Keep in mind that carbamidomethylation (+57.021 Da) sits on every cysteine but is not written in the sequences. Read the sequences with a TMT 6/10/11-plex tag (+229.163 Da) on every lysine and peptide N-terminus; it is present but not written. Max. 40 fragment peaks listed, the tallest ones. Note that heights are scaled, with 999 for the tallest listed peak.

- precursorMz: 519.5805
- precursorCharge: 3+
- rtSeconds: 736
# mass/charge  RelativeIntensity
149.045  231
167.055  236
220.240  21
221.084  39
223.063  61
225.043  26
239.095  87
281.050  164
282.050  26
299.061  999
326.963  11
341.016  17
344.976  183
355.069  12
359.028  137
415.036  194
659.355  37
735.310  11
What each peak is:
659.36,b4
735.31,y6-CH4SO
Best candidate: VTNDVSNEM[+15.9949]M[+15.9949]R, 0.60

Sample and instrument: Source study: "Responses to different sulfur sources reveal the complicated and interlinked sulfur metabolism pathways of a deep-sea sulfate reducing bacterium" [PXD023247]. In terms of species, the sample is from Oceanidesulfovibrio marinus. Sample conditions: run type: fraction series; strain: CS1; material: cells. Enzyme: trypsin. Precursors were fragmented using HCD; instrument: Q Exactive Plus.